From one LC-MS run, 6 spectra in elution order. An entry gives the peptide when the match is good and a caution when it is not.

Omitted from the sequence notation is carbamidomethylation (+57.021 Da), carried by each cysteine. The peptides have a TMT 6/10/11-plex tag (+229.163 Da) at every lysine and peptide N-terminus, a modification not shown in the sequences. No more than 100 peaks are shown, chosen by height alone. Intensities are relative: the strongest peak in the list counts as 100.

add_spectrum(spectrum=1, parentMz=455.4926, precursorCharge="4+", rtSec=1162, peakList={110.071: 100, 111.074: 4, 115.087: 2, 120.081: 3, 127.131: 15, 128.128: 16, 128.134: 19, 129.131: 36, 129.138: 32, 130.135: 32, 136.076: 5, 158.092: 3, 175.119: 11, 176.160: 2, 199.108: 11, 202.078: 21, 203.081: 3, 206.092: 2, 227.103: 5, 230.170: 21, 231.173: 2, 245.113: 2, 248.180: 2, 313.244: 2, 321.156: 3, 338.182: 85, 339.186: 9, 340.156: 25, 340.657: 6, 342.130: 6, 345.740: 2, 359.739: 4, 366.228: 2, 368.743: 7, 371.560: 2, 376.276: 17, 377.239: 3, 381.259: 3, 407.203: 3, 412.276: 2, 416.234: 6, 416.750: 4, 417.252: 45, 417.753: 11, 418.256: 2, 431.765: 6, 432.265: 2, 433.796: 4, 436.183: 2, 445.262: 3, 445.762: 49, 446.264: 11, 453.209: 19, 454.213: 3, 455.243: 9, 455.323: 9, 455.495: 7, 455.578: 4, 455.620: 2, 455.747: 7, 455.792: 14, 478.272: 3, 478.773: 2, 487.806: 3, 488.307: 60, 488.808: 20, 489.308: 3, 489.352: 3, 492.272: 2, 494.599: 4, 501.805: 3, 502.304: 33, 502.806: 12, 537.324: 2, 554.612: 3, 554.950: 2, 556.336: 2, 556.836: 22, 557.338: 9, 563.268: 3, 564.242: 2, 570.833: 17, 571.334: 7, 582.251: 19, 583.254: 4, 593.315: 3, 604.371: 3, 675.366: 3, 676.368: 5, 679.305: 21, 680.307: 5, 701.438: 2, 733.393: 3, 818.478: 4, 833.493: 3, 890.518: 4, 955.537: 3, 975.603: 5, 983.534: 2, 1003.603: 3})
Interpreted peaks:
mz,ion
175.119,y1 +R
338.182,y2 +Y
453.209,y3 +N(+0.98)
582.251,y4 +E
679.305,y5 +P
340.156,y5^2
359.739,b2^2 +MK
833.493,b3 +N(+0.98)
417.252,b3^2
890.518,b4 +G
445.762,b4^2
1003.603,b5 +I
502.304,b5^2
570.833,b6^2 +H
494.599,b9^3 +PEN(+0.98)
158.092,y1-17
321.156,y2-17
436.183,y3-17
564.242,y4-18
701.438,b2-17
675.366,b8-17^2
975.603,a5
455.495,prec^4
199.108,int. PE-28
227.103,int. PE
342.130,int. PEN(+0.98)
110.071,immonium H
136.076,immonium Y
230.170,whole tag
127.131,tag reporter
128.128,tag reporter
128.134,tag reporter
129.131,tag reporter
129.138,tag reporter
130.135,tag reporter
111.074,immonium H M+1
231.173,whole tag M+1
339.186,y2 M+1
340.657,y5^2 M+1
417.753,b3^2 M+1
418.256,b3^2 M+2
446.264,b4^2 M+1
454.213,y3 M+1
455.747,prec^4 M+1
502.806,b5^2 M+1
571.334,b6^2 M+1
583.254,y4 M+1
680.307,y5 M+1
Best hit: MKN(+0.98)GIHPEN(+0.98)YR (high, 99%)
Formula: C74[13C]8H129N19[15N]2O23S

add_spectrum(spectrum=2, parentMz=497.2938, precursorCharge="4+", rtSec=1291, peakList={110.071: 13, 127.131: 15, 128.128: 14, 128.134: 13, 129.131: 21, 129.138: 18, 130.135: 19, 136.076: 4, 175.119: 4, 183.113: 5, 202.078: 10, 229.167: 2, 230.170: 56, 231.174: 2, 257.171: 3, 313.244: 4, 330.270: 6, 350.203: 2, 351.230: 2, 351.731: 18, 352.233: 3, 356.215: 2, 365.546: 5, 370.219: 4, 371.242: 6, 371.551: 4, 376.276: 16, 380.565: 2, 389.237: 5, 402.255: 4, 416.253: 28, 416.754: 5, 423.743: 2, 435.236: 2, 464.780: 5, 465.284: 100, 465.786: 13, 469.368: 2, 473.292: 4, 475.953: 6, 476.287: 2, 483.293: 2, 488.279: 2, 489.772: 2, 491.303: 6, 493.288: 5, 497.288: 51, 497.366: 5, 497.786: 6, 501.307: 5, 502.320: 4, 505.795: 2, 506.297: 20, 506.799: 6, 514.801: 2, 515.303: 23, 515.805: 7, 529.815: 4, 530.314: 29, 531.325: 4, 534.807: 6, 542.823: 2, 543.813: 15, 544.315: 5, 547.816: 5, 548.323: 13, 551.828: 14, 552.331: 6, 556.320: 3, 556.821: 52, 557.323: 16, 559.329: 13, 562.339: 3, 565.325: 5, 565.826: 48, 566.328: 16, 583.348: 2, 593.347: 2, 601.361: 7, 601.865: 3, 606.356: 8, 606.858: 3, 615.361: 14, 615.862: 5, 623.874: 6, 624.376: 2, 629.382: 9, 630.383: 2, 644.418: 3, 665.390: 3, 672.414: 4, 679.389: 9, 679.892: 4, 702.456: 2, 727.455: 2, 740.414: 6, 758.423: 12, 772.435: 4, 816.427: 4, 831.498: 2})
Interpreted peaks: none
Best hit: no reliable match

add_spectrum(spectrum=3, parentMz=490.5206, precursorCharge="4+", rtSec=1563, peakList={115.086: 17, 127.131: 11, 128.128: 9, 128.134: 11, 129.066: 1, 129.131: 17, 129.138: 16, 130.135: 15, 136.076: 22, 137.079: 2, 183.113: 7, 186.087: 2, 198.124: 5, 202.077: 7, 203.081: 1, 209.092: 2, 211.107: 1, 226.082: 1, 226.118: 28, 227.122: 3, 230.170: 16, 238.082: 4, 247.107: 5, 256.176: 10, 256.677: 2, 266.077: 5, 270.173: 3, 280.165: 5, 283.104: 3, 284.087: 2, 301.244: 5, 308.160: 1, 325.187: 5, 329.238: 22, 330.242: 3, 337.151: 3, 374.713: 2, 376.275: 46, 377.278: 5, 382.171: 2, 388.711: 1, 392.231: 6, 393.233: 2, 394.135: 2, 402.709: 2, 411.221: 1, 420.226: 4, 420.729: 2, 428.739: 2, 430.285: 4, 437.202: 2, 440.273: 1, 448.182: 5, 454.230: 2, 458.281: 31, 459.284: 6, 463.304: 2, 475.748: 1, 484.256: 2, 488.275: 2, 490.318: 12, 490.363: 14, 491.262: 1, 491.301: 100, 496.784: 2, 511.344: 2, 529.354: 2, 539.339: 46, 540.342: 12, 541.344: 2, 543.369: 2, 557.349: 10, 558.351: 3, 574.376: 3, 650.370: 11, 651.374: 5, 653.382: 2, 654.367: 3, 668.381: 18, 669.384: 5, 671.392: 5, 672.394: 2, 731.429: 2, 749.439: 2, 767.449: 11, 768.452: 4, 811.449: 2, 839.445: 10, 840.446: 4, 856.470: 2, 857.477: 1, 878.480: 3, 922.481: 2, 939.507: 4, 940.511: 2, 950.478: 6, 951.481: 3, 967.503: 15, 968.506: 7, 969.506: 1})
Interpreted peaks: none
Best hit: no confident match

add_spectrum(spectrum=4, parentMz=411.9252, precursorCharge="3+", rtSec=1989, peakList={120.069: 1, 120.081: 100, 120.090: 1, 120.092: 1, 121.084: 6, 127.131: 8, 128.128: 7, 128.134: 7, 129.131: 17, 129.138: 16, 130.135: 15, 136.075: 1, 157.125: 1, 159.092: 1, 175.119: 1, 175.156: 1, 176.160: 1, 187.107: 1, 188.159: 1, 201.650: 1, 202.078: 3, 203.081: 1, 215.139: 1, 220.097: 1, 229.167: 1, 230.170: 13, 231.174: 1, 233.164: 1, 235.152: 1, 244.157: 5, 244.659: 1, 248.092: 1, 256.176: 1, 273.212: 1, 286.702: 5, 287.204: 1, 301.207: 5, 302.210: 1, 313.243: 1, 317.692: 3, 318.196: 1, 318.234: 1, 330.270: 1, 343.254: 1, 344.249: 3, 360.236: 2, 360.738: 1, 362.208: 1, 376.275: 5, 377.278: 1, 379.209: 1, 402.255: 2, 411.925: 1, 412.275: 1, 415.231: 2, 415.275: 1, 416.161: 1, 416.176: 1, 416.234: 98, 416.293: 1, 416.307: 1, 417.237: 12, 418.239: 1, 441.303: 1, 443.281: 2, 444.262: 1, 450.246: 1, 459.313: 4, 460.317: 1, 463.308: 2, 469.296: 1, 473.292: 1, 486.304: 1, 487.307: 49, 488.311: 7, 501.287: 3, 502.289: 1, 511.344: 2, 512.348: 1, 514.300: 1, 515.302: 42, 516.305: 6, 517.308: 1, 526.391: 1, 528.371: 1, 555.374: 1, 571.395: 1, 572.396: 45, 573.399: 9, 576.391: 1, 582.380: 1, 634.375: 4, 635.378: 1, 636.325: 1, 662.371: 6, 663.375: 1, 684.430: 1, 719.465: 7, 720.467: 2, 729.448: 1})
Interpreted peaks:
mz,ion
376.275,y1 +K
459.313,y2 +T(-18.01)
572.396,y3 +L
286.702,y3^2
719.465,y4 +F
360.236,y4^2
301.207,b1 +A
416.234,b2 +D
515.302,b3 +V
662.371,b4 +F
441.303,y2-18
555.374,y3-17
273.212,a1
487.307,a3
634.375,a4
411.925,prec^3
120.081,immonium F
230.170,whole tag
127.131,tag reporter
128.128,tag reporter
128.134,tag reporter
129.131,tag reporter
129.138,tag reporter
130.135,tag reporter
121.084,immonium F M+1
231.174,whole tag M+1
287.204,y3^2 M+1
302.210,b1 M+1
360.738,y4^2 M+1
377.278,y1 M+1
417.237,b2 M+1
418.239,b2 M+2
460.317,y2 M+1
488.311,a3 M+1
516.305,b3 M+1
517.308,b3 M+2
573.399,y3 M+1
635.378,a4 M+1
663.375,b4 M+1
720.467,y4 M+1
Best hit: ADVFLT(-18.01)K (fairly high, 90%)
Formula: C53[13C]8H98N10[15N]2O14

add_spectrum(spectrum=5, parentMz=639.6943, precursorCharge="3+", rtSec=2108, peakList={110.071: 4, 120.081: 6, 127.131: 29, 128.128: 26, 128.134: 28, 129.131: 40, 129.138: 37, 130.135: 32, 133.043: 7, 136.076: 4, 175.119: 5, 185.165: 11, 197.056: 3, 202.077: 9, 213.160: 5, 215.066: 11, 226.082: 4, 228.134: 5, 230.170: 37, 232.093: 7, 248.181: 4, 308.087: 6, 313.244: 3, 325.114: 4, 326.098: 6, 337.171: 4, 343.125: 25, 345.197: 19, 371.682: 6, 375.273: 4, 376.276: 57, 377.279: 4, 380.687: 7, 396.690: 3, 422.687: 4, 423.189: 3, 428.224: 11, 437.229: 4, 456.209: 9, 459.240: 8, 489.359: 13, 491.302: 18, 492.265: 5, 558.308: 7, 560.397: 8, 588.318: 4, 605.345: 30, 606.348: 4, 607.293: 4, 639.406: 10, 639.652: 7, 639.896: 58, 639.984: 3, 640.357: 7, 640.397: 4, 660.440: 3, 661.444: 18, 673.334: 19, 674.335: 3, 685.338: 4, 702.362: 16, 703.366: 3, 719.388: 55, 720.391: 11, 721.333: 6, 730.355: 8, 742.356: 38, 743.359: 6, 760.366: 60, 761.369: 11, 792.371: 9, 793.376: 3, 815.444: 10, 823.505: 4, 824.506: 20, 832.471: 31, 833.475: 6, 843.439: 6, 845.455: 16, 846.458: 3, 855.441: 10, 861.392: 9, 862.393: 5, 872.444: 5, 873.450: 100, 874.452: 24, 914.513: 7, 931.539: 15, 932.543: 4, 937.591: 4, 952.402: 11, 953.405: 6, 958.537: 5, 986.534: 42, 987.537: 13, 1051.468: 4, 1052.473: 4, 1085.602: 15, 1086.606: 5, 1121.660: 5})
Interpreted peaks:
mz,ion
376.276,y1 +K
491.302,y2 +D
605.345,y3 +N
719.388,y4 +N
832.471,y5 +I
931.539,y6 +V
345.197,b1 +N(+0.98)
459.240,b2 +N
558.308,b3 +V
673.334,b4 +D
760.366,b5 +S
873.450,b6 +L
986.534,b7 +I
1085.602,b8 +V
588.318,y3-17
702.362,y4-17
815.444,y5-17
914.513,y6-17
742.356,b5-18
855.441,b6-18
845.455,a6
958.537,a7
185.165,int. IV-28
213.160,int. IV
228.134,int. IN
230.170,whole tag
127.131,tag reporter
128.128,tag reporter
128.134,tag reporter
129.131,tag reporter
129.138,tag reporter
130.135,tag reporter
377.279,y1 M+1
606.348,y3 M+1
674.335,b4 M+1
703.366,y4-17 M+1
720.391,y4 M+1
743.359,b5-18 M+1
761.369,b5 M+1
833.475,y5 M+1
846.458,a6 M+1
874.452,b6 M+1
932.543,y6 M+1
987.537,b7 M+1
1086.606,b8 M+1
Best hit: N(+0.98)NVDSLIVINNDK (high, 98%)
Formula: C77[13C]8H143N19[15N]2O28

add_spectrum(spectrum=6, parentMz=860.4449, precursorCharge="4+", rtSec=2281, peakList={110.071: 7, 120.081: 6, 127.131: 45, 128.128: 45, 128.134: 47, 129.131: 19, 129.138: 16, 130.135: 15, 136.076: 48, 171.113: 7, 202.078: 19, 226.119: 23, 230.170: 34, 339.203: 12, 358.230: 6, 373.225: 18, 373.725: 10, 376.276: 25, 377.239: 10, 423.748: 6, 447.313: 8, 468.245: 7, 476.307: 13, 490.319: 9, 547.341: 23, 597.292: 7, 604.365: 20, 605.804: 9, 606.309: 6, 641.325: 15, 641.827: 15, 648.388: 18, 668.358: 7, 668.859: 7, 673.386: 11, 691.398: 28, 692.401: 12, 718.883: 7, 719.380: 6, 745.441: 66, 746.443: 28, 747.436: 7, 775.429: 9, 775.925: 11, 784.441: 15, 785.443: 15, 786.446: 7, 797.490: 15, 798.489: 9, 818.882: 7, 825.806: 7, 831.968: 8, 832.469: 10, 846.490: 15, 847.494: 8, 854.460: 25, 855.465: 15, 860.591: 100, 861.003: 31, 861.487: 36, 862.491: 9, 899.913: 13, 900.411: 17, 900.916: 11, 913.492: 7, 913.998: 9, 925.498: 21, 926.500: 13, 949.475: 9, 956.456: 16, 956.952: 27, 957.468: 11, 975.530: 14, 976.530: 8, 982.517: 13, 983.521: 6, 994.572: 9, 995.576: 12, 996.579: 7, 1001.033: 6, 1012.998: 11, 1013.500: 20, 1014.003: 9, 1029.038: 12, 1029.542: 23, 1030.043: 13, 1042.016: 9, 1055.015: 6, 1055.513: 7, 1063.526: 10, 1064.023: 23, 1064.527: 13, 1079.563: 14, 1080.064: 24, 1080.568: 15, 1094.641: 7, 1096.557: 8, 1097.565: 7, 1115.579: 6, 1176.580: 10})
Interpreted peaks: none
Best hit: no reliable match

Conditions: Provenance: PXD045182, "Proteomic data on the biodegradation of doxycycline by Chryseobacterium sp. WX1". Sampled organism(s): Chryseobacterium sp. P567. A doxycycline-degrading bacterium, Chryseobacterium sp. WX1, was studied to understand the molecular basis of doxycycline degradation. Cells were grown in triplicate in degradation medium with or without doxycycline (50 mg/L) for 24 h, and proteomes were compared by TMT-labelled quantitative proteomics, with the pooled TMT sample fractionated into 14 runs. Conditions of this sample: strain: WX1; material: cells; time: 24 h; medium: doxycycline degradation medium. Digest: trypsin. How were the spectra acquired? On Orbitrap Exploris 480, using HCD.